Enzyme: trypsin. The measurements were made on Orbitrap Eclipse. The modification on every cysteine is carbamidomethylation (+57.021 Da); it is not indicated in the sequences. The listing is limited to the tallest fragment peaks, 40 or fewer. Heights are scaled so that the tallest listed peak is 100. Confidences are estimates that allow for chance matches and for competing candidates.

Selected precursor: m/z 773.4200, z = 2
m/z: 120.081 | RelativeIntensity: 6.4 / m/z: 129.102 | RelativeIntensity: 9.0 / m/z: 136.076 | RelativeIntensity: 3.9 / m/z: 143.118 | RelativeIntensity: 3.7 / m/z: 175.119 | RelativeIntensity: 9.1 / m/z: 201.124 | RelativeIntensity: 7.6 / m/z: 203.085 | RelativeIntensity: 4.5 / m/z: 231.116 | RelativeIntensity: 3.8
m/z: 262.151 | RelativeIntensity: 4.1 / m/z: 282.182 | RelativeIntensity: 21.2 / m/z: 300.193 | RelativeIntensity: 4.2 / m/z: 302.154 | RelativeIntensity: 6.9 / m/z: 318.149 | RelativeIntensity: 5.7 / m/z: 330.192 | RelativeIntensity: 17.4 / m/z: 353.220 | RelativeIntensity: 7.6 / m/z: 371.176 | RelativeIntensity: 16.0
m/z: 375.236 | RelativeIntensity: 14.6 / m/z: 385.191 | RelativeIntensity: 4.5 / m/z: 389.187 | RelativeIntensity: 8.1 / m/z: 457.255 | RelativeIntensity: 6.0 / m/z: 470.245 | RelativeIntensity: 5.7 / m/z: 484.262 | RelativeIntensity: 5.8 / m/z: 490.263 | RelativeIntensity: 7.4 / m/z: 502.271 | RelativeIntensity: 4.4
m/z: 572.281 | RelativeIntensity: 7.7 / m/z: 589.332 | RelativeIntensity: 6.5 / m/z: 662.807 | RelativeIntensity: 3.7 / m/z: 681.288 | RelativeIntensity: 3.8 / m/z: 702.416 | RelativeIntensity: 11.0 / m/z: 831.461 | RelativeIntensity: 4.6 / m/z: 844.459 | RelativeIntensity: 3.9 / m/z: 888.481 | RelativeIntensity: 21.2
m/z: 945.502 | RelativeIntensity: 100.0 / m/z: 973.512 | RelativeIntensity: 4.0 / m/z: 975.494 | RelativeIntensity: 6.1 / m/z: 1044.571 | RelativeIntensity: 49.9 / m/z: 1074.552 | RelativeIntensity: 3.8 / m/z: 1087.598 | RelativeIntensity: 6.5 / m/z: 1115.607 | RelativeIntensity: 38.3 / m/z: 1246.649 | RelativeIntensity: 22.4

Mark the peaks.
y1 at 175.119 | y2 at 262.151 | y3 at 375.236 | y4 at 490.263 | y5 at 589.332 | y6 at 702.416 | y7 at 831.461 | y8 at 888.481 | y9 at 945.502 | y10 at 1044.571 | y11 at 1115.607 | y12 at 1246.649 | b2 at 201.124 | b3 at 300.193 | b5 at 502.271 | b3-18 at 282.182 | b5-18 at 484.262 | internal MA at 203.085 | internal VM at 231.116 | internal VMA at 302.154 | internal SVM at 318.149 | internal SVMA at 389.187

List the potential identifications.
LSVMAVGGELVDISR
Confidence: confident, 99%

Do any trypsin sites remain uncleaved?
The peptide contains none.

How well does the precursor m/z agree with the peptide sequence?
The deviation from the calculated m/z of 773.4189 is +1.4 ppm.

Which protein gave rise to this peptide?
Molybdopterin molybdenumtransferase 1 (moeA1, P9WJQ7), residues 193 to 207.